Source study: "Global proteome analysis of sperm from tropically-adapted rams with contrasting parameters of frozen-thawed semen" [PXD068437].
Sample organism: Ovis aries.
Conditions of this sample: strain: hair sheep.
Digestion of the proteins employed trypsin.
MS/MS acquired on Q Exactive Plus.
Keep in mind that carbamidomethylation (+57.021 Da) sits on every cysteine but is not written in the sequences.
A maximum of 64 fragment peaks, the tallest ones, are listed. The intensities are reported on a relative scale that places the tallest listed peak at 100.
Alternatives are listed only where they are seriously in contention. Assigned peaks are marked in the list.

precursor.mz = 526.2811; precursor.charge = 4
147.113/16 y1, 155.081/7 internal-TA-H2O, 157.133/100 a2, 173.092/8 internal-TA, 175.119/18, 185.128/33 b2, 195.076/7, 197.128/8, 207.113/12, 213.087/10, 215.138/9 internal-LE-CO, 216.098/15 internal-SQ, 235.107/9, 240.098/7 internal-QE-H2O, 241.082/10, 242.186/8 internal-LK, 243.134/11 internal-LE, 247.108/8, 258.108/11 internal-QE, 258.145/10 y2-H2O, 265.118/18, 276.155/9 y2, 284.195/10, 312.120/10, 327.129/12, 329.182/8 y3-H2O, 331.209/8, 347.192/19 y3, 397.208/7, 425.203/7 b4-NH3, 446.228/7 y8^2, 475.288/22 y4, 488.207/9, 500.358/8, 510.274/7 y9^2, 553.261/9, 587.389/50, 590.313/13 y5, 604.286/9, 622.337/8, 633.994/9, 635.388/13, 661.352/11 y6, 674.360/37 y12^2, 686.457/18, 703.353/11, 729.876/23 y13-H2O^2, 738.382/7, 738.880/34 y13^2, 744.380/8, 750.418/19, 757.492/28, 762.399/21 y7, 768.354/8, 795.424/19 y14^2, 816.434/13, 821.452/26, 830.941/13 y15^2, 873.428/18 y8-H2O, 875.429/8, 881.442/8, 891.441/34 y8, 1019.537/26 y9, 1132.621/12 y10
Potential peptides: {"ALQEALESQLKETADKAEK": "99%"}
Calculated monoisotopic mass: 2101.0903 Da | Mass error: +2.4 ppm | Source protein: Leucine zipper protein 2 (LUZP2, A0AC11CNN8) | Location: 89-107 | Species: Ovis aries | Precursor neutral mass: 2101.095 Da | Order taken from the database: A1-L2, Q3-E4, S8-Q9